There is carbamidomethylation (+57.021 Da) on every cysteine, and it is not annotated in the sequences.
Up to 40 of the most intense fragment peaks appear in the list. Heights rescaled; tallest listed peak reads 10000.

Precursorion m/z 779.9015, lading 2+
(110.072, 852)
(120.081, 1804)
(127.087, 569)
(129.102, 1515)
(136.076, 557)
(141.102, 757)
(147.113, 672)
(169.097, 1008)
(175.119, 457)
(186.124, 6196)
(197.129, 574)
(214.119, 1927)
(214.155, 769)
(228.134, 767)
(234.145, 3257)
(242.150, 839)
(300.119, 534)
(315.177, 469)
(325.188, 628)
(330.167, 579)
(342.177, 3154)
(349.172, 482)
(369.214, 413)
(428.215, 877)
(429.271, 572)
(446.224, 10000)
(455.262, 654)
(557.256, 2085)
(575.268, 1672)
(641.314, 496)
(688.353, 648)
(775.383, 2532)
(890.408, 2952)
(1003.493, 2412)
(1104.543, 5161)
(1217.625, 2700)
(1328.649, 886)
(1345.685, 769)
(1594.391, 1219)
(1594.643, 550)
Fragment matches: 129.102 = y1-H2O, 147.113 = y1, 186.124 = a2, 214.119 = b2, 214.155 = QL-CO internal, 228.134 = VQ internal, 234.145 = y2, 242.150 = QL internal, 300.119 = PDS internal, 330.167 = TLD internal, 342.177 = b3, 349.172 = y3, 428.215 = y4-H2O, 446.224 = y4, 455.262 = b4, 557.256 = y5-H2O, 575.268 = y5, 688.353 = y6, 775.383 = y7, 890.408 = y8, 1003.493 = y9, 1104.543 = y10, 1217.625 = y11, 1328.649 = y12-NH3, 1345.685 = y12
First choice: NVQLTLDSIEPDSK (confidence 0.99)
Elemental formula: C66H111N17O26
Theoretical neutral mass: 1557.7886 Da
Error: -0.1 ppm
Bonds covered: 12 of 13
Precursor neutral mass: 1557.788 Da
Residues the ladder does not order: N1-V2

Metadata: The origin of the sample is Schistosoma mansoni. Experimental condition: material: esophageal fragment; time: adult, 45 days after mouse infection. Proteins were digested with trypsin.